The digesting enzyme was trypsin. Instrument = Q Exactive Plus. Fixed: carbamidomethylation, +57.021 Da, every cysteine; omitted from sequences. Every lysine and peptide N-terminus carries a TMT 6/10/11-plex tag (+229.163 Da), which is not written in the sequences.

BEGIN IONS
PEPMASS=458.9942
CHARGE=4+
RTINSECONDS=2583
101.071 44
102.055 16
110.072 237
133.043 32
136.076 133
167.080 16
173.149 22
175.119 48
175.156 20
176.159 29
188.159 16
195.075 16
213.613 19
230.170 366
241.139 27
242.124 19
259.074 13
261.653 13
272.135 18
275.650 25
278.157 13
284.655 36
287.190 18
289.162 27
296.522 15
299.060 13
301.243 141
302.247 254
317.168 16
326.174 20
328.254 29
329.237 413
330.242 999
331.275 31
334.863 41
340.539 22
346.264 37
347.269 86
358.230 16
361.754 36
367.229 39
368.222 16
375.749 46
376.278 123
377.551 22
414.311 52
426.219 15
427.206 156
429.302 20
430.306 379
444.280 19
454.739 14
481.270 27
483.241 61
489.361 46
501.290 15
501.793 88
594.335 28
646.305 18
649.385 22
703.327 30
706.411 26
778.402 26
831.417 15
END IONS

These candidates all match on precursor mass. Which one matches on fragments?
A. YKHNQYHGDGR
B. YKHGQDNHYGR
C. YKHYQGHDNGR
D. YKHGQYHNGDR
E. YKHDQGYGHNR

It is E, YKHDQGYGHNR.

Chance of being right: 0.99
Identified fragments:
Q immonium 101.071
H immonium 110.072
Y immonium 136.076
y1 175.119
y3++ 213.613
cleaved tag 230.170
y4++ 242.124
y2-NH3 272.135
y2 289.162
b3+++ 296.522
b4+++ 334.863
b2++ 375.749
b5+++ 377.551
y3 426.219
b3++ 444.280
parent-NH3++++ 454.739
y4 483.241
b4++ 501.793
b6++ 594.335
y5 646.305
y6 703.327